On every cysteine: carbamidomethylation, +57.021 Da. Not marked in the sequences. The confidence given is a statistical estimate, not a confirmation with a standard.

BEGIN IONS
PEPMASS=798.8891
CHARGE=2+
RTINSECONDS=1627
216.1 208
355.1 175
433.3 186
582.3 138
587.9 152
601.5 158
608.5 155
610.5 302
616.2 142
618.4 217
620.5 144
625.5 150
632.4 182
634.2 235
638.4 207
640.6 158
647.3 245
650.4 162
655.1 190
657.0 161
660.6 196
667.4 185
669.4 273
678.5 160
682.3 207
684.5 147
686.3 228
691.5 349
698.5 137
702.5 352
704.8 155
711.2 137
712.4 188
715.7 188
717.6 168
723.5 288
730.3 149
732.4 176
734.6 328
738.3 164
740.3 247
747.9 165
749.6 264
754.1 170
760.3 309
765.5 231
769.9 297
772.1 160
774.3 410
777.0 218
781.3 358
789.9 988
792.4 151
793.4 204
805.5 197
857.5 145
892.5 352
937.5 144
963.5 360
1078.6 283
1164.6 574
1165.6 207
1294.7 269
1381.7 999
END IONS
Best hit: SKSESDASASVDSKAK (99%)
Monoisotopic mass: 1595.7639 Da
Error: -0.1 ppm
Explained intensity: 42%
From protein: Ankyrin-2 isoform X1 (ANK2, A0ABM5GJJ7)
Organism: Pogona vitticeps
Ion assignments: 216.1 (b2), 433.3 (y4), 616.2 (b6-H2O), 634.2 (b6), 647.3 (y6), 691.5 (y14²⁺), 734.6 (y7), 774.3 (b8-H2O), 789.9 (prec-H2O²⁺), 792.4 (b8), 805.5 (y8), 892.5 (y9), 963.5 (y10), 1078.6 (y11), 1164.6 (b12), 1165.6 (y12), 1294.7 (y13), 1381.7 (y14)

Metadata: This one is from Pogona vitticeps. The enzyme used for digestion was trypsin. The peptides were measured on Orbitrap Fusion Lumos. MS2 resolution: low (0.5 m/z tolerance).